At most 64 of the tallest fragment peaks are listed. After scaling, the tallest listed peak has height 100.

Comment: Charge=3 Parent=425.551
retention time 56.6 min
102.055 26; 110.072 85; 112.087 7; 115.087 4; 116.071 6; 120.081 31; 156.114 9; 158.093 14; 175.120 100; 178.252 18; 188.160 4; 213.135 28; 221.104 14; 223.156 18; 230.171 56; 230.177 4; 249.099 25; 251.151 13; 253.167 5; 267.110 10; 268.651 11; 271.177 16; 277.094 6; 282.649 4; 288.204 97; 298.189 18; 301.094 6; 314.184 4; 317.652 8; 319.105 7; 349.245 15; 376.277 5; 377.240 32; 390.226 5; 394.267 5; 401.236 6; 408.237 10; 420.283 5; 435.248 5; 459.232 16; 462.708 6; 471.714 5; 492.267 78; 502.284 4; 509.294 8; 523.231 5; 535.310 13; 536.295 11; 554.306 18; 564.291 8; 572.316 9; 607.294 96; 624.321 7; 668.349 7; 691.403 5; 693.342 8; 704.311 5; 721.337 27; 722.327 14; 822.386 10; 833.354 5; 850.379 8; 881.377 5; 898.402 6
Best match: [TMT6plex]-FDDNEHIR
Estimated probability: 99%
Intensity explained: 78% | Protein match: DNA-directed RNA polymerase subunit beta (rpoB, B8G1V8) | Neutral mass: 1273.631 Da | Residues whose order the peaks leave open: none
Ion assignments:
102.055 → Imm-E
110.072 → Imm-H
112.087 → Imm-R-NH3
120.081 → Imm-F
158.093 → y1-NH3
175.120 → y1
213.135 → y3(2+)
223.156 → HI-CO internal
230.171 → cleaved tag
249.099 → EH-H2O internal
251.151 → HI internal
267.110 → EH internal
268.651 → y4-H2O(2+)
271.177 → y2-NH3
288.204 → y2
349.245 → a1
377.240 → b1
408.237 → y3-NH3
492.267 → b2
536.295 → y4-H2O
554.306 → y4
607.294 → b3
668.349 → y5
693.342 → a4
704.311 → b4-NH3
721.337 → b4
822.386 → a5
833.354 → b5-NH3
850.379 → b5
881.377 → y7-NH3
898.402 → y7

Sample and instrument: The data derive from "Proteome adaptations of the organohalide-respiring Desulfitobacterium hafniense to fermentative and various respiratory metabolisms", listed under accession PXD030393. Taxon: Desulfitobacterium hafniense DCB-2. The sample: strain: DCB-2; material: cells; extract: OFF-Gel peptide fraction; fraction: 02. Protein cleavage by trypsin. MS2 spectra: HCD, acquired on Orbitrap Fusion Lumos.